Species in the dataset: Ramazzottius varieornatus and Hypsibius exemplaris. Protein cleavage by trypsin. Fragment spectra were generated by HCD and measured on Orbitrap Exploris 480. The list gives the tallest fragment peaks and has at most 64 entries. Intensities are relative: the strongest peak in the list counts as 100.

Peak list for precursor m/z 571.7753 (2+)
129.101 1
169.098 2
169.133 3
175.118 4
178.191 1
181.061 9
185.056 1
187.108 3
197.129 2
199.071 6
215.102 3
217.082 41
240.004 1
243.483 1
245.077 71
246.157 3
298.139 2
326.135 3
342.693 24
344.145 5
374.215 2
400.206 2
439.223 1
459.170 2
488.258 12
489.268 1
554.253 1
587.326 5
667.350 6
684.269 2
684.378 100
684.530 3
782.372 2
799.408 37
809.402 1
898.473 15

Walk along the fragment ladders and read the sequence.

Neutral mass 1141.536 Da (precursor m/z 571.7753, 2+).

y ladder from the C-terminus, baseline water + proton = 19.018:
y1 175.118: +156.100 = R
y2 246.157: +71.039 = A
y3 374.215: +128.058 = Q
y4 488.258: +114.043 = N
y5 587.326: +99.068 = V
y6 684.378: +97.052 = P
y7 799.408: +115.030 = D
y8 898.473: +99.065 = V
Step from the last y ion to MH+: 244.07 = tentatively D + E, or M(+15.99) + P, order unknown

b ladder from the N-terminus, baseline proton = 1.007:
b2 245.077: +244.070 = tentatively D + E, or M(+15.99) + P, order unknown
b3 344.145: +99.068 = V
b4 459.170: +115.025 = D

Sequence with mass gaps: [gap 244.070]VDPVNQAR.

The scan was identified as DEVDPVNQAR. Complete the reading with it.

244.070: DE, 244.070 by calculation
Whole peptide: calculated 1141.536 Da, measured 1141.536.

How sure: 0.99
Annotation: 169.133 -> int PV-CO, 175.118 -> y(1), 187.108 -> int VD-CO, 197.129 -> int PV, 215.102 -> int VD, 217.082 -> a(2), 245.077 -> b(2), 246.157 -> y(2), 326.135 -> b(3)-H2O, 342.693 -> y(6) 2+, 344.145 -> b(3), 374.215 -> y(3), 400.206 -> y(7) 2+, 459.170 -> b(4), 488.258 -> y(4), 587.326 -> y(5), 667.350 -> y(6)-NH3, 684.378 -> y(6), 782.372 -> y(7)-NH3, 799.408 -> y(7), 898.473 -> y(8)